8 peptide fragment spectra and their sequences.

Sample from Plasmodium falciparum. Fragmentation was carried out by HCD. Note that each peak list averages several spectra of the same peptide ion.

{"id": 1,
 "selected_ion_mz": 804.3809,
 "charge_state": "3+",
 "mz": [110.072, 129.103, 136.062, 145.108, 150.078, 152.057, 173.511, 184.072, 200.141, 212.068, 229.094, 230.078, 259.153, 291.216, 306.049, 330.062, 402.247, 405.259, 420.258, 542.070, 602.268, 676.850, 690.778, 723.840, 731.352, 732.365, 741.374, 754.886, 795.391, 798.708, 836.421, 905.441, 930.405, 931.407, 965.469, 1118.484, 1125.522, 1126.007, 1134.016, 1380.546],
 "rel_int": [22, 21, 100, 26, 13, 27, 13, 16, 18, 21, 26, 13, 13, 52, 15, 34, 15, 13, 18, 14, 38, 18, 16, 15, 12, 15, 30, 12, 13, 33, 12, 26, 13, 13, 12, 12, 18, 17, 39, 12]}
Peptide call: [iTRAQ4plex]-NNNDVNDEK[iTRAQ4plex]DENSTNEK[iTRAQ4plex]
ID confidence: 99%
Fragment ions: 145.108 = intact tag, 259.153 = b1+, 291.216 = y1+, 402.247 = y2-H2O+, 420.258 = y2+, 602.268 = b4+, 676.850 = y9++, 723.840 = b10++, 732.365 = y10-H2O++, 741.374 = y10++, 798.708 = parent-NH3+++, 836.421 = y6+, 905.441 = y13++, 930.405 = b7+, 931.407 = b7+ M+1, 965.469 = y7+

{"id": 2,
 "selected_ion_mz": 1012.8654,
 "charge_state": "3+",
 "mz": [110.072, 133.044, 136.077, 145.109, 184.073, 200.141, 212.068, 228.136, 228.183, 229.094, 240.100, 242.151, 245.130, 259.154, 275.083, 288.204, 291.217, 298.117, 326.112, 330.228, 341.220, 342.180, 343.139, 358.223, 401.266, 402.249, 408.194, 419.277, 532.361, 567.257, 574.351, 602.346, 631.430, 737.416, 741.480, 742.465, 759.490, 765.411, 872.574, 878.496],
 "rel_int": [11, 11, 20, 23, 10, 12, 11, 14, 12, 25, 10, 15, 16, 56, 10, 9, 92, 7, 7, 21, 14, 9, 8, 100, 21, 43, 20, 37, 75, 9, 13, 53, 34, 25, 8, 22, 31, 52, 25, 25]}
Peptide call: [iTRAQ4plex]-NVPFYLC[Carbamidomethyl]NNSVEQNNNLIQVLQK[iTRAQ4plex]
ID confidence: 99%
Fragment ions: 133.044 = immonium C(cam), 136.077 = immonium Y, 145.109 = intact tag, 200.141 = NL-CO internal, 228.136 = NL internal, 229.094 = NN internal, 242.151 = IQ internal, 245.130 = PF internal, 259.154 = b1+, 275.083 = C[Carbamidomethyl]N internal, 291.217 = y1+, 330.228 = a2+, 341.220 = NLI internal, 342.180 = NNL internal, 343.139 = NNN internal, 358.223 = b2+, 401.266 = y2-H2O+, 402.249 = y2-NH3+, 408.194 = PFY internal, 419.277 = y2+, 532.361 = y3+, 574.351 = a4+, 602.346 = b4+, 631.430 = y4+, 737.416 = a5+, 742.465 = y5-NH3+, 759.490 = y5+, 765.411 = b5+, 872.574 = y6+, 878.496 = b6+

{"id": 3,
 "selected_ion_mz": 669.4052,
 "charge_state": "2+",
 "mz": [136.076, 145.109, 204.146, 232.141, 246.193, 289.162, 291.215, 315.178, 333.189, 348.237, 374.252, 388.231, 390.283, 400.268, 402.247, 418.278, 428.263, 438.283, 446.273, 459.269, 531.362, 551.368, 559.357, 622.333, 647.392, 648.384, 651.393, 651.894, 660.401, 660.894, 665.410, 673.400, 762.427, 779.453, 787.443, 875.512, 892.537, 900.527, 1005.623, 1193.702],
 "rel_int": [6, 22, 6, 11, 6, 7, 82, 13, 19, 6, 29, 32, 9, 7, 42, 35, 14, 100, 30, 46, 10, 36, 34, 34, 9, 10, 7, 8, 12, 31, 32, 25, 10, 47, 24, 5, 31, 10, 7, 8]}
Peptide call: [iTRAQ4plex]-STLLNNLFK[iTRAQ4plex]
ID confidence: 99%
Fragment ions: 145.109 = intact tag, 204.146 = a1+, 232.141 = b1+, 291.215 = y1+, 315.178 = b2-H2O+, 333.189 = b2+, 418.278 = a3+, 428.263 = b3-H2O+, 438.283 = y2+, 446.273 = b3+, 531.362 = a4+, 551.368 = y3+, 559.357 = b4+, 647.392 = y4-H2O+, 648.384 = y4-NH3+, 660.401 = parent-H2O++, 660.894 = parent-NH3++, 665.410 = y4+, 673.400 = b5+, 762.427 = y5-NH3+, 779.453 = y5+, 787.443 = b6+, 875.512 = y6-NH3+, 892.537 = y6+, 900.527 = b7+, 1005.623 = y7+

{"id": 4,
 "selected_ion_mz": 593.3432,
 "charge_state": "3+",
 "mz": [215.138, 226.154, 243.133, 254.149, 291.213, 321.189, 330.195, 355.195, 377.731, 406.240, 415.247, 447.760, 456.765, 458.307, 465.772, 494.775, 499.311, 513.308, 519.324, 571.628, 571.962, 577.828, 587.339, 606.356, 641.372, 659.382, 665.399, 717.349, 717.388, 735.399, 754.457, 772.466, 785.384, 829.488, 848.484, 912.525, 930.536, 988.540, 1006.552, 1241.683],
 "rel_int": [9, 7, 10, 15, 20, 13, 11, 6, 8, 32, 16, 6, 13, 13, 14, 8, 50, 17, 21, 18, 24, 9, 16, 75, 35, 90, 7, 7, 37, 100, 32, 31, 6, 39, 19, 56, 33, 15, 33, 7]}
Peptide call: [iTRAQ4plex]-SIINSIGTIESLDK[iTRAQ4plex]
ID confidence: 99%
Fragment ions: 215.138 = TI internal, 243.133 = IE internal, 291.213 = y1+, 406.240 = y2+, 458.307 = b3+, 494.775 = y8-H2O++, 519.324 = y3+, 587.339 = parent-H2O+++, 606.356 = y4+, 641.372 = b5-H2O+, 659.382 = b5+, 735.399 = y5+, 754.457 = b6-H2O+, 772.466 = b6+, 829.488 = b7+, 848.484 = y6+, 912.525 = b8-H2O+, 930.536 = b8+, 988.540 = y8-H2O+, 1006.552 = y8+, 1241.683 = b11-H2O+

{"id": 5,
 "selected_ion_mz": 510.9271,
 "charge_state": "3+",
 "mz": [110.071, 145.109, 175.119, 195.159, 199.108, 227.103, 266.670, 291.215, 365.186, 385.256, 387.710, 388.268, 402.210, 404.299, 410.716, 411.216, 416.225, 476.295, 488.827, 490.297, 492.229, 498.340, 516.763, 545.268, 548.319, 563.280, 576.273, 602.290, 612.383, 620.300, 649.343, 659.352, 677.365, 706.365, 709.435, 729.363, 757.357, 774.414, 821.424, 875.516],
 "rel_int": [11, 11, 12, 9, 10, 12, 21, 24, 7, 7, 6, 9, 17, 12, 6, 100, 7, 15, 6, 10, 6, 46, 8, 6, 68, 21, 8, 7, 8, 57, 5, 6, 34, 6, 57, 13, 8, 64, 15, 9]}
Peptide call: [iTRAQ4plex]-STTEGHPEYLPR
ID confidence: 99%
Fragment ions: 110.071 = immonium H, 145.109 = intact tag, 175.119 = y1+, 199.108 = PE-CO internal, 227.103 = PE internal, 385.256 = y3+, 387.710 = y6++, 416.225 = b3-H2O+, 492.229 = b8++, 545.268 = b4-H2O+, 548.319 = y4+, 563.280 = b4+, 602.290 = b5-H2O+, 620.300 = b5+, 659.352 = y5-H2O+, 677.365 = y5+, 729.363 = a6+, 757.357 = b6+, 774.414 = y6+

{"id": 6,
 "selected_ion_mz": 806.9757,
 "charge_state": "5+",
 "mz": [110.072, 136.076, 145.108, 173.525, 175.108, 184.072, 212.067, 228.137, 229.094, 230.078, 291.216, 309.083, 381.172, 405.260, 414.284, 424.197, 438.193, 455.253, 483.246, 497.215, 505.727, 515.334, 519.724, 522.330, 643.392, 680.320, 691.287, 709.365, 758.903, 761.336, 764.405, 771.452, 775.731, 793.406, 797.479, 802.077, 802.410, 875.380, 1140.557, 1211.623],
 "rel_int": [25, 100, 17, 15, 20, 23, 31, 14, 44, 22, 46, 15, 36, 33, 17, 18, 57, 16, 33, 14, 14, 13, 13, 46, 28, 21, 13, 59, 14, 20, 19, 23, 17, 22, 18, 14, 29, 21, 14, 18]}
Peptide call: [iTRAQ4plex]-SNHYDNYGGDNNNPC[Carbamidomethyl]NNNNDK[iTRAQ4plex]YDIGK[iTRAQ4plex]YFK[iTRAQ4plex]
ID confidence: 90%
Fragment ions: 110.072 = immonium H, 136.076 = immonium Y, 145.108 = intact tag, 229.094 = NN internal, 230.078 = DN internal, 291.216 = y1+, 381.172 = b5++, 438.193 = b6++, 455.253 = a3+, 483.246 = b3+, 519.724 = b7++, 522.330 = y6++, 691.287 = b11++, 761.336 = b5+, 775.731 = y15+++, 797.479 = y9++, 875.380 = b6+, 1211.623 = y16++

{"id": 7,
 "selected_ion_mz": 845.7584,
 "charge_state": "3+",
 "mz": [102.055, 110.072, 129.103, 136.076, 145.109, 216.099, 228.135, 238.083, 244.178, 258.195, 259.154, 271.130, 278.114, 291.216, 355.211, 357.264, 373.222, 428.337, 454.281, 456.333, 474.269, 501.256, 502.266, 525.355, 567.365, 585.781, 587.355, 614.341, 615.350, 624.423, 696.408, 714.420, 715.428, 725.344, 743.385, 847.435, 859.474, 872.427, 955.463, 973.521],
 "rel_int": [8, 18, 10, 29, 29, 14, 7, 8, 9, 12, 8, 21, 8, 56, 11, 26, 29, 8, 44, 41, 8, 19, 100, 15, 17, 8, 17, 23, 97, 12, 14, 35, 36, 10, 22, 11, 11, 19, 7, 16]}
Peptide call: [iTRAQ4plex]-QNNIEETNTNFINYEIYK[iTRAQ4plex]
ID confidence: 99%
Fragment ions: 102.055 = immonium E, 136.076 = immonium Y, 145.109 = intact tag, 291.216 = y1+, 454.281 = y2+, 501.256 = b3+, 567.365 = y3+, 614.341 = b4+, 696.408 = y4+, 743.385 = b5+, 859.474 = y5+, 872.427 = b6+, 955.463 = b7-H2O+, 973.521 = y6+

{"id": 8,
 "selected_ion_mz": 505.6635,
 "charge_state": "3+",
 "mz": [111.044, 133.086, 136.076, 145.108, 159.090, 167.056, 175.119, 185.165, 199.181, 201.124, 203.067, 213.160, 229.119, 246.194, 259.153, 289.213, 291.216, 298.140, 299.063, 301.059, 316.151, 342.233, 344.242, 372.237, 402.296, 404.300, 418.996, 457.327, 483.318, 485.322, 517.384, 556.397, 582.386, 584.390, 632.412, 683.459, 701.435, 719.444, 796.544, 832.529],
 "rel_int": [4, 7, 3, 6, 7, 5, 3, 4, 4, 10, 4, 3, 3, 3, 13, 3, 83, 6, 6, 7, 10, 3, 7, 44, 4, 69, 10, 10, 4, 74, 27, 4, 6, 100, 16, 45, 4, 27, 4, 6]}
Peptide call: [iTRAQ4plex]-NIIVVLSDLIK[iTRAQ4plex]
ID confidence: 99%
Fragment ions: 145.108 = intact tag, 185.165 = IV-CO internal, 201.124 = LS internal, 203.067 = SD internal, 213.160 = IV internal, 229.119 = DL internal, 259.153 = b1+, 291.216 = y1+, 298.140 = LSD-H2O internal, 316.151 = LSD internal, 344.242 = a2+, 372.237 = b2+, 404.300 = y2+, 457.327 = a3+, 485.322 = b3+, 517.384 = y3+, 556.397 = a4+, 584.390 = b4+, 632.412 = y4+, 683.459 = b5+, 701.435 = y5-H2O+, 719.444 = y5+, 796.544 = b6+, 832.529 = y6+